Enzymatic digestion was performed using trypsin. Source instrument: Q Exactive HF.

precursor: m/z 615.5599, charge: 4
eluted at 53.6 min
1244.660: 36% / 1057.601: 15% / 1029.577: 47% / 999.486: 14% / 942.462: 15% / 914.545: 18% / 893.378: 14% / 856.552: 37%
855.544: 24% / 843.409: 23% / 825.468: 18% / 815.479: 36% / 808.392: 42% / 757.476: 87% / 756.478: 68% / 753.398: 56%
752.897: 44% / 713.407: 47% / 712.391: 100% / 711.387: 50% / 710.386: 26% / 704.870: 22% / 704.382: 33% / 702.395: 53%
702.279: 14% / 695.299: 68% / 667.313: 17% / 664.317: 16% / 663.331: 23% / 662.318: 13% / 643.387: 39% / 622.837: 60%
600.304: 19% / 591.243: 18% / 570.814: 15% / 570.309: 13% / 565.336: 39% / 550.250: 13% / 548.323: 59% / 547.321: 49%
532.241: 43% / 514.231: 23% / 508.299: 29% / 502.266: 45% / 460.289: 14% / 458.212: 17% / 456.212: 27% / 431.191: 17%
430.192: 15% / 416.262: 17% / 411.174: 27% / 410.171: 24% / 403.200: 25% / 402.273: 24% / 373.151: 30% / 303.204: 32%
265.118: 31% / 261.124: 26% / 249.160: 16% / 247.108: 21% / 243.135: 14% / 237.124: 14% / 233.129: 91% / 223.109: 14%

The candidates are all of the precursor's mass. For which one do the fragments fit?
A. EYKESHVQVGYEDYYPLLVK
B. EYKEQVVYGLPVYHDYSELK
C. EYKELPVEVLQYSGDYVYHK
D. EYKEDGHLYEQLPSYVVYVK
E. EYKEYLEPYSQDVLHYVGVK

E
Match counts for b and y ions: 2 for A, 1 for B, 3 for C, 1 for D and 12 for E.

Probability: 99%
Labelled peaks: 265.12 [a2], 303.20 [y3], 402.27 [y4], 403.20 [b3-H2O], 430.19 [internal SQDV], 502.27 [y13+++], 532.24 [b4-H2O], 550.25 [b4], 565.34 [y5], 591.24 [internal PYSQD], 622.84 [y11++], 695.30 [b5-H2O], 702.40 [y6], 752.90 [y13++], 753.40 [y13++ isotope], 808.39 [b6-H2O], 815.48 [y7], 914.55 [y8], 1029.58 [y9], 1244.66 [y11]